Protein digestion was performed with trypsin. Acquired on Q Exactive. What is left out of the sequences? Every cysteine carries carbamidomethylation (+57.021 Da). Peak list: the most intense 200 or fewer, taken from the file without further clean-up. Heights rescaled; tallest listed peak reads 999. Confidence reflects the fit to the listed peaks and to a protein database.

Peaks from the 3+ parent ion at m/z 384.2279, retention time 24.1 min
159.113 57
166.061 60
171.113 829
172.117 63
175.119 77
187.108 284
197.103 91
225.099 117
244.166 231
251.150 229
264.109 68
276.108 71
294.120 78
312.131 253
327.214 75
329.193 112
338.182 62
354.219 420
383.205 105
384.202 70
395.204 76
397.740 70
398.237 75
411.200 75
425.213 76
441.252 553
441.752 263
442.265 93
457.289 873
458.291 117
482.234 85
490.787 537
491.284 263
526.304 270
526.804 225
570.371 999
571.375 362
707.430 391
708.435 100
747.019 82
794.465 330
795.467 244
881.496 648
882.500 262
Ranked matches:
* VAVSSHLGRPK (near certain)
Modifications: none; Chemical formula: C50H87N17O14; Precursor error: +0.0 ppm; Explained intensity: 91%; Bond coverage: 8 of 10; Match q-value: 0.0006; Residues the ladder does not order: G8-R9, P10-K11
Fragment ions: [(244.166, "y(2)"), (457.289, "y(4)"), (570.371, "y(5)"), (707.430, "y(6)"), (354.219, "y(6)(2+)"), (794.465, "y(7)"), (881.496, "y(8)"), (441.252, "y(8)(2+)"), (490.787, "y(9)(2+)"), (526.304, "y(10)(2+)"), (171.113, "b(2)"), (159.113, "int(VS-CO)"), (187.108, "int(VS)"), (197.103, "int(SH-CO)"), (225.099, "int(SH)"), (251.150, "int(HL)"), (294.120, "int(SSH-H2O)"), (312.131, "int(SSH)"), (327.214, "int(LGR)"), (338.182, "int(SHL)"), (395.204, "int(SHLG)"), (411.200, "int(VSSH)"), (425.213, "int(SSHL)"), (172.117, "b(2)+i"), (441.752, "y(8)(2+)+i"), (458.291, "y(4)+i"), (491.284, "y(9)(2+)+i"), (526.804, "y(10)(2+)+i"), (571.375, "y(5)+i"), (708.435, "y(6)+i"), (795.467, "y(7)+i"), (882.500, "y(8)+i")]